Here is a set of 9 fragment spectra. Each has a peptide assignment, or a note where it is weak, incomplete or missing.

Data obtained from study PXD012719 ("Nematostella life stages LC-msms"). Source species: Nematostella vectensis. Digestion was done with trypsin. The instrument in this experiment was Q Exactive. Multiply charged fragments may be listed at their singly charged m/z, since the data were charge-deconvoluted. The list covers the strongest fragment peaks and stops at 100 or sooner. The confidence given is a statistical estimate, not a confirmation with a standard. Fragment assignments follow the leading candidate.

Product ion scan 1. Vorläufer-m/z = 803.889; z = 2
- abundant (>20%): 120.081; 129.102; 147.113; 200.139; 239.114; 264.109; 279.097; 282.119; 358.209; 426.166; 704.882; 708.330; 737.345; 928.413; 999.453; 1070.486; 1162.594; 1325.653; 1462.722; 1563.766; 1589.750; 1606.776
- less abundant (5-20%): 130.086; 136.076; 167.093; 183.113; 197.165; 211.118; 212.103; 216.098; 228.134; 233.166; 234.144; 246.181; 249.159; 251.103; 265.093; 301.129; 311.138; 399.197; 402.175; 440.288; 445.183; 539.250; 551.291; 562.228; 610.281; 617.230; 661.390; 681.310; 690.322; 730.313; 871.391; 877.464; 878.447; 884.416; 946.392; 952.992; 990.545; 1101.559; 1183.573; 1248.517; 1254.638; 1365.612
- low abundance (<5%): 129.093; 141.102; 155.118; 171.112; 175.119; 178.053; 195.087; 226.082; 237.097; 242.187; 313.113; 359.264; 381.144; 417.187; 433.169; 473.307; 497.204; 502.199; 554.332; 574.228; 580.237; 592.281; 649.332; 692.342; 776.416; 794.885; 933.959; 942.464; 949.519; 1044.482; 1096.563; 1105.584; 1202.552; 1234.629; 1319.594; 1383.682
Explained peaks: 147.11 -> y1 +K | 246.18 -> y2 +V | 359.26 -> y3 +L | 473.31 -> y4 +N | 661.39 -> y6 +ST | 776.42 -> y7 +D | 877.46 -> y8 +T | 990.55 -> y9 +L | 1105.58 -> y10 +D | 1162.59 -> y11 +G | 1325.65 -> y12 +Y | 1462.72 -> y13 +H | 282.12 -> b2 +[Carbamyl]-TH | 445.18 -> b3 +Y | 502.20 -> b4 +G | 617.23 -> b5 +D | 730.31 -> b6 +L | 946.39 -> b8 +TD | 1248.52 -> b11 +STN | 681.31 -> b12^2+ +L | 129.10 -> y1-H2O | 130.09 -> y1-NH3 | 264.11 -> b2-H2O | 417.19 -> a3 | 794.89 -> parent-H2O^2+ | 1606.78 -> parent | 136.08 -> imm(Y)
Top hit: [Carbamyl]-THYGDLTDSTNLVK
Posterior probability: 80%
Also possible: none close

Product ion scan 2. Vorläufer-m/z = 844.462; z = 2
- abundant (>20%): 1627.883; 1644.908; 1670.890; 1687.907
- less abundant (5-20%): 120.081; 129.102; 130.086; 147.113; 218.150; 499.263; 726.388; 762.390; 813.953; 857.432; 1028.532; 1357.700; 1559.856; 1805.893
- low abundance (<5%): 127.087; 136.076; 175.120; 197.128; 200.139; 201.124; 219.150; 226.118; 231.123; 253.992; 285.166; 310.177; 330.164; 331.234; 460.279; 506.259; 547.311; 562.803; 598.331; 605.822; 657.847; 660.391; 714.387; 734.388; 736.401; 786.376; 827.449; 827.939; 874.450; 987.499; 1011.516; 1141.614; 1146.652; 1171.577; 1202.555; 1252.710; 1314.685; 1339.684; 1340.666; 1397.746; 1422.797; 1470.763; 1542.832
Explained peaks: 147.11 -> y1 +K | 218.15 -> y2 +A | 331.23 -> y3 +I | 460.28 -> y4 +E | 547.31 -> y5 +S | 660.39 -> y6 +L | 1559.86 -> y13 | 285.17 -> b2 +QR | 499.26 -> b4 +VD | 598.33 -> b5 +V | 726.39 -> b6 +Q | 857.43 -> b7 +M | 1028.53 -> b8 +K[Carbamyl] | 1141.61 -> b9 +L | 1357.70 -> b11 +SE | 1470.76 -> b12 +I | 129.10 -> y1-H2O | 130.09 -> y1-NH3 | 200.14 -> y2-H2O | 201.12 -> y2-NH3 | 1542.83 -> y13-NH3 | 506.26 -> b8-NH3^2+ | 562.80 -> b9-NH3^2+ | 605.82 -> b10-H2O^2+ | 1339.68 -> b11-H2O | 1340.67 -> b11-NH3 | 1687.91 -> parent | 330.16 -> LSE internal
Top hit: QRVDVQMK[Carbamyl]LSEIAK
Posterior probability: 90%
Also possible: none close
Mods: carbamylation on K8
Backbone bonds with an ion: 12 of 13
Order not fixed by the main ion series: V3-D4

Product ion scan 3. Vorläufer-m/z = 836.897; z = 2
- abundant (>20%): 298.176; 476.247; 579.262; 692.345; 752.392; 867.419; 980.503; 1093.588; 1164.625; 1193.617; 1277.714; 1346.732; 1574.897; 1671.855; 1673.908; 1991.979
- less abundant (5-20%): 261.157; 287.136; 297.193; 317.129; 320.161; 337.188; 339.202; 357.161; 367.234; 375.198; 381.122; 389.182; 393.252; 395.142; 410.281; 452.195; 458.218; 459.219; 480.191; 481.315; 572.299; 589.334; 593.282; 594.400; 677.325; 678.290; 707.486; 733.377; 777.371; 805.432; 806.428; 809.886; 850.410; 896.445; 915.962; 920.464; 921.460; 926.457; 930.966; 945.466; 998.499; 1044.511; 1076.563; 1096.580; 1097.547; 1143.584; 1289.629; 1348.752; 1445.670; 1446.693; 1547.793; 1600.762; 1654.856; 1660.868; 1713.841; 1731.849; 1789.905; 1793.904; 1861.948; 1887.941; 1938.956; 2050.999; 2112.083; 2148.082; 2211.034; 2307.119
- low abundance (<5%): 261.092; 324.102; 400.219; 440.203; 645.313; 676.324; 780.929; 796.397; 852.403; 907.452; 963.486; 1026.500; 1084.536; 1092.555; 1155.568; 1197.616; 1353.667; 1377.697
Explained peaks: 733.38 -> y6 | 896.45 -> y7 +Y | 1096.58 -> y9 +VT | 1193.62 -> y10 +P | 1353.67 -> y11 +C[Carbamidomethyl] | 677.33 -> y11^2+ | 320.16 -> b3 +VGY | 480.19 -> b4 +C[Carbamidomethyl] | 676.32 -> b6 +PV | 777.37 -> b7 +T | 287.14 -> y2-NH3 | 452.20 -> a4
Top hit: VGYC[Carbamidomethyl]PVTYTTLNER
Posterior probability: 50%
Also possible: none close

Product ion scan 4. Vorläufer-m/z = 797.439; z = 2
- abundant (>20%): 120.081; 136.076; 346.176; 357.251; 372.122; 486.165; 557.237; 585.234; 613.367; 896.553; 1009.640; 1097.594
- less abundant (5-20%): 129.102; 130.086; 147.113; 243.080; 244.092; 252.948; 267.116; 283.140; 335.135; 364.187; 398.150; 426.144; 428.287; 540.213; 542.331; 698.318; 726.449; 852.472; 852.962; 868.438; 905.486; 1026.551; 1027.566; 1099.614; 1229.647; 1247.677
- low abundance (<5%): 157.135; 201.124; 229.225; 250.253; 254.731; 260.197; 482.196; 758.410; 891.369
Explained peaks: 147.11 -> y1 +K | 260.20 -> y2 +L | 357.25 -> y3 +P | 428.29 -> y4 +A | 542.33 -> y5 +N | 613.37 -> y6 +A | 726.45 -> y7 +I | 896.55 -> y9 +VA | 1009.64 -> y10 +L | 243.08 -> b2 +C[Pyro-carbamidomethyl]V | 372.12 -> b3 +E | 486.17 -> b4 +N | 585.23 -> b5 +V | 698.32 -> b6 +L | 129.10 -> y1-H2O | 130.09 -> y1-NH3 | 557.24 -> a5 | 244.09 -> EN internal | 283.14 -> NAP internal
Top hit: C[Pyro-carbamidomethyl]VENVLVAIANAPLK
Posterior probability: 75%
Also possible: none close

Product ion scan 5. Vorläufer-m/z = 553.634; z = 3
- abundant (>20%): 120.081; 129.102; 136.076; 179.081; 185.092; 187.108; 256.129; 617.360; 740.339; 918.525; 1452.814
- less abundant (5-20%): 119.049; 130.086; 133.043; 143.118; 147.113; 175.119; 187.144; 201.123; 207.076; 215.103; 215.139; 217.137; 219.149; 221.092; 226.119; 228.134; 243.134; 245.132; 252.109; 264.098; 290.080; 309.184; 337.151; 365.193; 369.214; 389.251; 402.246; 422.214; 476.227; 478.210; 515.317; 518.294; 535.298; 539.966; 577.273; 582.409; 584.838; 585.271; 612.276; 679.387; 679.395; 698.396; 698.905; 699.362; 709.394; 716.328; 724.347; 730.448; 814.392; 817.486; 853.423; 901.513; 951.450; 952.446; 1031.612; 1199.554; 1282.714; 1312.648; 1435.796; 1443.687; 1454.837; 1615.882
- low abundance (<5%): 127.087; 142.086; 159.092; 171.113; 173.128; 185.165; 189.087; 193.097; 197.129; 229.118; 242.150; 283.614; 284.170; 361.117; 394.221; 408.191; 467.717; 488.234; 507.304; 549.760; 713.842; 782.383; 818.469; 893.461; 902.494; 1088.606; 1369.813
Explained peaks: 147.11 -> y1 +K | 389.25 -> y3 +NK | 518.29 -> y4 +E | 617.36 -> y5 +V | 309.18 -> y5^2+ | 730.45 -> y6 +L | 817.49 -> y7 +S | 918.53 -> y8 +T | 1031.61 -> y9 +I | 584.84 -> y10^2+ +H | 1282.71 -> y11 +N | 698.40 -> y12^2+ +I | 1452.81 -> y13 +G | 207.08 -> b1 +[Carbamyl]-Y | 264.10 -> b2 +G | 129.10 -> y1-H2O | 130.09 -> y1-NH3 | 507.30 -> y9-H2O^2+ | 1435.80 -> y13-NH3 | 724.35 -> b6-NH3 | 179.08 -> a1 | 365.19 -> INH internal | 422.21 -> GINH internal | 136.08 -> imm(Y)
Top hit: [Carbamyl]-YGINHITSLVENKK
Posterior probability: 85%
Also possible: none close
Mods: carbamylation on the N-terminus
Backbone bonds with an ion: 12 of 13
Order not fixed by the main ion series: N12-K13

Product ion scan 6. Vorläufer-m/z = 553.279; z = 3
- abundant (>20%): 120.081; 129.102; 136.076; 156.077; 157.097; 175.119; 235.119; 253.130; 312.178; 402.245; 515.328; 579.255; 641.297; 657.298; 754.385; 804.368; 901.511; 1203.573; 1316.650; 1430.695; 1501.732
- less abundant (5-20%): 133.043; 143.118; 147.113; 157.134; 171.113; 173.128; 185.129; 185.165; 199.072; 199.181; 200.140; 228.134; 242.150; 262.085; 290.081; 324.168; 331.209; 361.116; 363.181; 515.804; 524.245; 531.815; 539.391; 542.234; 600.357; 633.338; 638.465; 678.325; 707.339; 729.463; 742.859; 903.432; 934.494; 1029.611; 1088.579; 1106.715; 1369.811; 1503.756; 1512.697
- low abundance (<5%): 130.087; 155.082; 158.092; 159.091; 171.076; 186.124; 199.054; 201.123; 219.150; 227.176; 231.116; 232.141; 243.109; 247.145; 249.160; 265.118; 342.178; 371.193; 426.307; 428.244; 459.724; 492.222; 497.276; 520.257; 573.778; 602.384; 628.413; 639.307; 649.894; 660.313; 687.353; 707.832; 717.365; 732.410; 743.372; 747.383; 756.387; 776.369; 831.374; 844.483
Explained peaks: 175.12 -> y1 +R | 459.72 -> y7^2+ | 524.25 -> y8^2+ +E | 573.78 -> y9^2+ +V | 1203.57 -> y10 +G | 1316.65 -> y11 +I | 1430.70 -> y12 +N | 1501.73 -> y13 +A | 157.10 -> b1 +[Carbamyl]-L | 228.13 -> b2 +A | 342.18 -> b3 +N | 158.09 -> y1-NH3 | 707.34 -> y12-NH3^2+ | 742.86 -> y13-NH3^2+ | 324.17 -> b3-H2O | 129.10 -> a1 | 200.14 -> a2
Top hit: [Carbamyl]-LANIGVENTEENRR
Posterior probability: 85%
Also possible: none close
Mods: carbamylation on the N-terminus
Backbone bonds with an ion: 8 of 13
Order not fixed by the main ion series: N8-R13

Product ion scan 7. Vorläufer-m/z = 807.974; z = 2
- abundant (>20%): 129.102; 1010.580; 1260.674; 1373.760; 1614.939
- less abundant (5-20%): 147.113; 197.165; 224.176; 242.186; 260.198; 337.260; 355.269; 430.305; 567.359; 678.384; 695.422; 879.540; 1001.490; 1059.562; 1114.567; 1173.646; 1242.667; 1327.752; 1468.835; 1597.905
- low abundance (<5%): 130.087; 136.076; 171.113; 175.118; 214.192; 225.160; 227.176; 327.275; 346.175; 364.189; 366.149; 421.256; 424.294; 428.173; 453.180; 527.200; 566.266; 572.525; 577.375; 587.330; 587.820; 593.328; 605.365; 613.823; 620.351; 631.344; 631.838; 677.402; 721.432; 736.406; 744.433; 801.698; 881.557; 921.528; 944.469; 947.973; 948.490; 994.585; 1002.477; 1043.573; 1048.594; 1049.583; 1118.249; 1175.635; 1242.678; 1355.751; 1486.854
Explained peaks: 147.11 -> y1 +K | 260.20 -> y2 +I | 430.31 -> y4 +GL | 567.36 -> y5 +H | 695.42 -> y6 +Q | 879.54 -> y8 +AI | 1010.58 -> y9 +M | 1173.65 -> y10 +Y | 587.33 -> y10^2+ | 1260.67 -> y11 +S | 1373.76 -> y12 +I | 1486.85 -> y13 +I | 242.19 -> b2 +KI | 355.27 -> b3 +I | 605.37 -> b5 +SY | 736.41 -> b6 +M | 1048.59 -> b9 +AIQ | 593.33 -> b10^2+ +H | 1242.67 -> b11 +G | 1355.75 -> b12 +L | 678.38 -> b12^2+ | 1468.84 -> b13 +I | 129.10 -> y1-H2O | 130.09 -> y1-NH3 | 224.18 -> b2-H2O | 225.16 -> b2-NH3 | 337.26 -> b3-H2O | 424.29 -> b4-H2O | 214.19 -> a2 | 327.28 -> a3 | 577.38 -> a5 | 1327.75 -> a12 | 1614.94 -> parent | 171.11 -> GL internal | 227.18 -> II internal | 346.18 -> ISY-H2O internal | 364.19 -> ISY internal | 366.15 -> YMA internal | 421.26 -> HGLI internal | 453.18 -> SYMA internal | 136.08 -> imm(Y)
Top hit: KIISYMAIQHGLIK
Posterior probability: 99%
Also possible: none close
Mods: none
Backbone bonds with an ion: 12 of 13
Order not fixed by the main ion series: A7-I8

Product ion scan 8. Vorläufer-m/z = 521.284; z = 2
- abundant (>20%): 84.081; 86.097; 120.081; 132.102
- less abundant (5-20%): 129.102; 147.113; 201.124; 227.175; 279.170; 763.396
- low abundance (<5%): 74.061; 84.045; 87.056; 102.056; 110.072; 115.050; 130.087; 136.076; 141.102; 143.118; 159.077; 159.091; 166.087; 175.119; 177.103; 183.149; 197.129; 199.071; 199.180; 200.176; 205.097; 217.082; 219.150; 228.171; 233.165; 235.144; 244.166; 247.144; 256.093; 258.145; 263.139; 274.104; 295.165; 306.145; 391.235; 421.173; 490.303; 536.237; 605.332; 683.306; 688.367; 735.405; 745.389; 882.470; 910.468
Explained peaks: 132.10 -> y1 +L | 279.17 -> y2 +F | 228.17 -> b2 +KV | 391.24 -> b3 +Y | 490.30 -> b4 +V | 605.33 -> b5 +D | 763.40 -> b7 +TG | 910.47 -> b8 +F | 688.37 -> b6-H2O | 745.39 -> b7-H2O | 200.18 -> a2 | 735.41 -> a7 | 882.47 -> a8 | 159.08 -> TG internal | 177.10 -> GF-CO internal | 199.07 -> DT-H2O internal | 205.10 -> GF internal | 217.08 -> DT internal | 235.14 -> VY-CO internal | 256.09 -> DTG-H2O internal | 263.14 -> VY internal | 274.10 -> DTG internal | 306.15 -> TGF internal | 421.17 -> DTGF internal | 74.06 -> imm(T) | 84.08 -> imm(K-NH3) | 86.10 -> imm(L/I) | 120.08 -> imm(F) | 136.08 -> imm(Y)
Top hit: KVYVDTGFL
Posterior probability: 99%
Also possible: none close
Mods: none
Backbone bonds with an ion: 6 of 8
Order not fixed by the main ion series: K1-V2, T6-G7

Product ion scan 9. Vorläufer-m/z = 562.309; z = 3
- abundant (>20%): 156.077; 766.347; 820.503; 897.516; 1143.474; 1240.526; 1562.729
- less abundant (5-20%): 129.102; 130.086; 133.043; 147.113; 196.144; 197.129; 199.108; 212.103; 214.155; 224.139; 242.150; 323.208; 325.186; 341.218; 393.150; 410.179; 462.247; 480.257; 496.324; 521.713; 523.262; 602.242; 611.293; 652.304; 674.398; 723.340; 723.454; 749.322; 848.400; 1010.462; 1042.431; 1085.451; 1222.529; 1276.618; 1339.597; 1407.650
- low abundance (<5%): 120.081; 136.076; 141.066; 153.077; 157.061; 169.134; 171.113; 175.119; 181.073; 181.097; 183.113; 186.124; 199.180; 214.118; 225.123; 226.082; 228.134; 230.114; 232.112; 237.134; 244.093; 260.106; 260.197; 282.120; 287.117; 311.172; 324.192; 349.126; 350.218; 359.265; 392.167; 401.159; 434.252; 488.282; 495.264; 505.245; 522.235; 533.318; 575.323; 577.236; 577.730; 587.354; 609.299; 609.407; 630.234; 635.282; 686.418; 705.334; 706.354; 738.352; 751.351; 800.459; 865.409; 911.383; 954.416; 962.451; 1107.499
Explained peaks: 147.11 -> y1 +K | 260.20 -> y2 +I | 359.27 -> y3 +V | 496.32 -> y4 +H | 609.41 -> y5 +L | 723.45 -> y6 +N | 820.50 -> y7 +P | 181.07 -> b1 +[Carbamyl]-H | 282.12 -> b2 +T | 410.18 -> b3 +Q | 523.26 -> b4 +I | 652.30 -> b5 +E | 766.35 -> b6 +N | 865.41 -> b7 +V | 129.10 -> y1-H2O | 130.09 -> y1-NH3 | 392.17 -> b3-H2O | 393.15 -> b3-NH3 | 635.28 -> b5-NH3 | 749.32 -> b6-NH3 | 153.08 -> a1 | 495.26 -> a4 | 738.35 -> a6 | 311.17 -> NVP internal | 325.19 -> PNL internal | 350.22 -> LHV internal | 462.25 -> PNLH internal | 674.40 -> PNLHVI internal
Top hit: [Carbamyl]-HTQIENVPNLHVIK
Posterior probability: 90%
Also possible: none close
Mods: carbamylation on the N-terminus
Backbone bonds with an ion: 13 of 13
Order not fixed by the main ion series: none